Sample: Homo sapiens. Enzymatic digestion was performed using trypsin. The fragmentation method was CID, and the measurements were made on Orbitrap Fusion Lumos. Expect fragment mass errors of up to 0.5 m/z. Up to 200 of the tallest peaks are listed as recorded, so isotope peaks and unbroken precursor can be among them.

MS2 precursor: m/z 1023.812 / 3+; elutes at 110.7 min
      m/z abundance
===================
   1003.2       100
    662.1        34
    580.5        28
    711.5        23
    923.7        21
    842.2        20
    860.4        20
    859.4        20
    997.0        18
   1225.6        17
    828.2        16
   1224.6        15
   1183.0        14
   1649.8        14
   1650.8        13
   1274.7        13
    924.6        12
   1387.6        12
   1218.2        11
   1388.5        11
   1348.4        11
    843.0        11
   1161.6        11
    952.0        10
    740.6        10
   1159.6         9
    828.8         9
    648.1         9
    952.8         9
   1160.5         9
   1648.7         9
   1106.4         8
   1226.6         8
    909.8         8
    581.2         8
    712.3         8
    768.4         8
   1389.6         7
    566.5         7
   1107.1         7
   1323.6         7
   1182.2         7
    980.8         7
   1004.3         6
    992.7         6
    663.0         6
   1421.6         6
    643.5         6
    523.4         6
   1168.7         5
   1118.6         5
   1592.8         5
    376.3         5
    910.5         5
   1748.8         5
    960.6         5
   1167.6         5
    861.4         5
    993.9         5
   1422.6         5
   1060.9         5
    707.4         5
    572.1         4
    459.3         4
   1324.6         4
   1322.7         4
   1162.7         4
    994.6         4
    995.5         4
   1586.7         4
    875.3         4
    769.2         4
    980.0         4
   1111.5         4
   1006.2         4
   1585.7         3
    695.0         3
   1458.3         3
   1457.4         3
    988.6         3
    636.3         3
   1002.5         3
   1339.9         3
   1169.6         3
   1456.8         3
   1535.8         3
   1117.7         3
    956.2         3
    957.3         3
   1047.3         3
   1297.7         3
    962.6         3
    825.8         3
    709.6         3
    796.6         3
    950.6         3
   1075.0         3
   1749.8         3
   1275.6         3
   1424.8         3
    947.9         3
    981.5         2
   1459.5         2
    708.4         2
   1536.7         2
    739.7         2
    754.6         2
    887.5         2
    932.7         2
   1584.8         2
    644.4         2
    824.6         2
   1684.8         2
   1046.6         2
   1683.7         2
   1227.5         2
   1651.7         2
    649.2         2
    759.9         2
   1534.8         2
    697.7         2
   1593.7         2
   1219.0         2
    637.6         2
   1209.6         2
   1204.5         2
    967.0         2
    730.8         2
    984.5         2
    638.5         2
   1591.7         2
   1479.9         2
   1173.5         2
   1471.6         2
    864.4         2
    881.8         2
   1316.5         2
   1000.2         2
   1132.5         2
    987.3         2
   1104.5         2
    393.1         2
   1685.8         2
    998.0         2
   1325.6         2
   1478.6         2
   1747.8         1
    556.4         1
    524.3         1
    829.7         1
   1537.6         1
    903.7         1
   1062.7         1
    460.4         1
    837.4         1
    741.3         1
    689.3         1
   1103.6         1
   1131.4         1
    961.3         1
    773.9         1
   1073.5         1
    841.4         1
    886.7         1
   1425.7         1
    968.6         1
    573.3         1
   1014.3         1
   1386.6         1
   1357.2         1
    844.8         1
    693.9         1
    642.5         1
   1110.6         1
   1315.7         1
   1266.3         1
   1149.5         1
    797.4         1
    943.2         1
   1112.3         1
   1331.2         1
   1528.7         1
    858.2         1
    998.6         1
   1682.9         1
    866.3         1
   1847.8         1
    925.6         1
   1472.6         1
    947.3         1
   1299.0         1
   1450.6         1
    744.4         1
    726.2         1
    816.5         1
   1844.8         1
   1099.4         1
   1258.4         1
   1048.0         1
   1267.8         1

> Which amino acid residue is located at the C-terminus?
K = lysine.

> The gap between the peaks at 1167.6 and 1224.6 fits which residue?
The spacing comes out at 57.0. That corresponds to glycine (G), residue mass 57.0.

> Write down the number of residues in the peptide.
22 residues.

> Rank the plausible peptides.
[TMT6plex]-YYSSEYHYVGGFYGGC[Carbamidomethyl]NEALM[Oxidation]K[TMT6plex] (confidence 99%)

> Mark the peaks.
376.3 -> y1, 523.4 -> y2, 524.3 -> y2 isotope, 580.5 -> b7^2+, 636.3 -> y3, 643.5 -> b3, 644.4 -> b3 isotope, 662.1 -> b8^2+, 707.4 -> y4, 708.4 -> y4 isotope, 711.5 -> b9^2+, 842.2 -> b12^2+, 859.4 -> b5, 923.7 -> b13^2+, 950.6 -> y6, 952.0 -> b14^2+, 1106.4 -> y17^2+, 1117.7 -> b17^2+, 1159.6 -> b7, 1160.5 -> b7 isotope, 1161.6 -> y18-18^2+, 1167.6 -> y8, 1182.2 -> b18^2+, 1224.6 -> y9, 1322.7 -> b8, 1387.6 -> y10, 1388.5 -> y10 isotope, 1421.6 -> b9, 1422.6 -> b9 isotope, 1535.8 -> b11, 1536.7 -> b11 isotope, 1648.7 -> y13

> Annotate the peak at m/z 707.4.
m/z 707.4 is assigned as y4, that is, the last 4 residues (ALMK), charge 1+.

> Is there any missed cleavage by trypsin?
No missed sites.